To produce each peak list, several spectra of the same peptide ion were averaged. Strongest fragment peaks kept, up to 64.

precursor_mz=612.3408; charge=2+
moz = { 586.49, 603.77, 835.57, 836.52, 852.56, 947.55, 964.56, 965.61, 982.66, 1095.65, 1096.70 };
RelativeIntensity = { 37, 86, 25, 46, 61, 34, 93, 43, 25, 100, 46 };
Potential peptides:
1) KNEEHVNLIK, 90%
PTMs: none | Elemental formula: C53H90N16O17 | Share of listed intensity explained: 82% | Order taken from the database: N2-E3, E4-H5, V6-L8, I9-K10
Identified fragments:
- 586.49: y5
- 852.56: y7
- 1095.65: y9
- 964.56: b8
- 835.57: y7-NH3
- 603.77: precursor-H2O 2+
- 965.61: b8 iso1
- 1096.70: y9 iso1

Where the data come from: This one is from Zea mays. Fragment ions were generated by HCD. Fragment masses are of low resolution, good to about 0.5 m/z.